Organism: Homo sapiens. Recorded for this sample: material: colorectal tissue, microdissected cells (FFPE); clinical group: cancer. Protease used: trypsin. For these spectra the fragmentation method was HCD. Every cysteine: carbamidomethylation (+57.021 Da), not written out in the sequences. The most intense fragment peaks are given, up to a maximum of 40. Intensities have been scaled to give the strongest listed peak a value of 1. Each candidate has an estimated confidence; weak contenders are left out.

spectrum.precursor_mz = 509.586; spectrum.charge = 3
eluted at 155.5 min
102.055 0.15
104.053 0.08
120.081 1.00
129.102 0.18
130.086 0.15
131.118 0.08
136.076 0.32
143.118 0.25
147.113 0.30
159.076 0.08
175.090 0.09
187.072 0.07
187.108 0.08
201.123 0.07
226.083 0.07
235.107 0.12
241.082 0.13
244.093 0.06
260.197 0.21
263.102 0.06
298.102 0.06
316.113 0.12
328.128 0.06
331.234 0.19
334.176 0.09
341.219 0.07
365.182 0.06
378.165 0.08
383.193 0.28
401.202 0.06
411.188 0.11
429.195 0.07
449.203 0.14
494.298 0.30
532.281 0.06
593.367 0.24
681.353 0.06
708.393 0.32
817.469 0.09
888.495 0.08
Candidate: EEGIENFDVYAIK
ID confidence: confident
Modifications: none; Elemental formula: C69H103N15O24; Calculated mass: 1525.7300 Da; Cleavages seen: 8 of 12; Protein's organism: Homo sapiens; Observed mass: 1525.736 Da; Order taken from the database: E1-G3, E5-F7
Marked peaks:
ion	m/z
immonium F	120.081
y6	708.393
immonium Y	136.076
y1	147.113
y4	494.298
y5	593.367
y2	260.197
y3	331.234
y1-18	129.102
y1-17	130.086
a1	102.055
internal-DVYA	449.203
b2-18	241.082
b3	316.113
internal-YA	235.107
b4-18	411.188
internal-VYA	334.176
internal-EG-28	159.076
internal-DVY	378.165
b4	429.195
internal-EN-18	226.083
internal-EG	187.072
a4	401.202
b3-18	298.102
internal-EN	244.093
internal-FD	263.102